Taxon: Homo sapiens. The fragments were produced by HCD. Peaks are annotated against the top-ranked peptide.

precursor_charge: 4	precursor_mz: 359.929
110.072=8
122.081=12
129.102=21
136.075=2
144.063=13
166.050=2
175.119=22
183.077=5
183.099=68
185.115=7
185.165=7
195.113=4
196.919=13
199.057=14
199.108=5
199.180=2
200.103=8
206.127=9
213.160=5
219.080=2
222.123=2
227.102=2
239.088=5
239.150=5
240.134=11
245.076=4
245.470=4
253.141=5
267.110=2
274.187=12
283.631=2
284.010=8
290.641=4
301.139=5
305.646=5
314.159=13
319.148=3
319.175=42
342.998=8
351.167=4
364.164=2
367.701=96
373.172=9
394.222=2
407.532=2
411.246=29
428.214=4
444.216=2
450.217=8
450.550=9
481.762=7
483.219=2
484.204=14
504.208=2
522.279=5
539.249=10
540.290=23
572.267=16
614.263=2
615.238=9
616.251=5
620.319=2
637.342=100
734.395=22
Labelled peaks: 110.072 -> immonium H, 175.119 -> y1, 183.077 -> b2-NH3, 195.113 -> int. PP, 199.108 -> int. PE-CO, 200.103 -> b2, 206.127 -> y3²⁺, 227.102 -> int. PE, 245.076 -> int. ED, 245.470 -> y6³⁺, 267.110 -> int. EH, 274.187 -> y2, 319.175 -> y5²⁺, 364.164 -> int. PEH, 367.701 -> y6²⁺, 373.172 -> int. KED, 394.222 -> y3-NH3, 411.246 -> y3, 522.279 -> y4-H2O, 540.290 -> y4, 572.267 -> b5, 620.319 -> y5-NH3, 637.342 -> y5, 734.395 -> y6
Peptide call: AQKEDMPPEHVR (confident, 99%)
PTMs: none | Elemental formula: C60H97N19O20S | Cleavages seen: 8 of 11 | Neutral mass: 1435.687 Da